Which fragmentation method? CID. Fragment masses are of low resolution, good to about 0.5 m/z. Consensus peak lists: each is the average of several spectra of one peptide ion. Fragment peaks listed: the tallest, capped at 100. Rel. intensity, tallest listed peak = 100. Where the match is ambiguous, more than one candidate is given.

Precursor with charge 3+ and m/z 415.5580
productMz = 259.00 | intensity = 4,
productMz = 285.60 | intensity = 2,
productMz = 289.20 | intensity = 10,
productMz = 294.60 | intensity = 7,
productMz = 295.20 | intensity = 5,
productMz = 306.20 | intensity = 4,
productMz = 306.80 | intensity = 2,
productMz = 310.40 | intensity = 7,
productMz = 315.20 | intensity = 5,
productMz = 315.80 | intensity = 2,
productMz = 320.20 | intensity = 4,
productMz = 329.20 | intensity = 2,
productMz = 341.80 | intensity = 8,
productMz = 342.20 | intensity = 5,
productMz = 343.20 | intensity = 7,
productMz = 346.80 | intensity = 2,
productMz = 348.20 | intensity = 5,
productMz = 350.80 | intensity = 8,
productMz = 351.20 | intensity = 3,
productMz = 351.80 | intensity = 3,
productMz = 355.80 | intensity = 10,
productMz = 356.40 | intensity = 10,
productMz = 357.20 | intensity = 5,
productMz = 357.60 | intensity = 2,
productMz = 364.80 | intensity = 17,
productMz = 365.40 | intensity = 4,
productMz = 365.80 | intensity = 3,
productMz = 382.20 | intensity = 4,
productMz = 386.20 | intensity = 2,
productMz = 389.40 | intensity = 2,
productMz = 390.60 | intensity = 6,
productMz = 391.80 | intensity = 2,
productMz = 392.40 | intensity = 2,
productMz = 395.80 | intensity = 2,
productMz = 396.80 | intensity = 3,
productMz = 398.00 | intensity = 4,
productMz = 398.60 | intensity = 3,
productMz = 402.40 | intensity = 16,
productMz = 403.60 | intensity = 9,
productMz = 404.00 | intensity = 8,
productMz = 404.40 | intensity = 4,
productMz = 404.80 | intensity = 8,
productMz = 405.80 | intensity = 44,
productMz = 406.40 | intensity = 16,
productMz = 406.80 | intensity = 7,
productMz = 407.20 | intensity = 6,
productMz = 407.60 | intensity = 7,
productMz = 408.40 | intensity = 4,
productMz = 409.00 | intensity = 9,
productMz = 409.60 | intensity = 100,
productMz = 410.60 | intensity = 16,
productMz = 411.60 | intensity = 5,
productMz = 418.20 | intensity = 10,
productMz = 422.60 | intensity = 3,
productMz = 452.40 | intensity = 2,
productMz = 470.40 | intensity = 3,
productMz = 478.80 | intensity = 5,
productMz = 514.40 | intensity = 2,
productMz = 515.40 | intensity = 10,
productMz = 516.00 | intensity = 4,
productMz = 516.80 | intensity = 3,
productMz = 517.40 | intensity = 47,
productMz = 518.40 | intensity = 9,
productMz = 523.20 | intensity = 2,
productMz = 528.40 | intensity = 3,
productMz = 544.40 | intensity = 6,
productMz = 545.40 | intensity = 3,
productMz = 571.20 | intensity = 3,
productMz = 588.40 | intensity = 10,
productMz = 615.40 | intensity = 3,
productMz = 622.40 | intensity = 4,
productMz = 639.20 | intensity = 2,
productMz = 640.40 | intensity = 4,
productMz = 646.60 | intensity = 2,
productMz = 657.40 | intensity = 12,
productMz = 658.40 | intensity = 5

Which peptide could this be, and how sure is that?
NTKAEIADLNR
Probability: 98%
Alternative assignments: none

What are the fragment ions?
289.20 = y2, 355.80 = b7-H2O++, 364.80 = b7++, 402.40 = y3, 409.60 = parent-H2O+++, 515.40 = y9++, 517.40 = y4, 518.40 = y4 13C, 544.40 = b5, 588.40 = y5, 657.40 = b6, 658.40 = b6 13C

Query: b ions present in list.
b5, b6 and b7.

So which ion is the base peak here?
The ion at m/z 409.60 is parent-H2O+++, corresponding to the whole peptide after loss of water.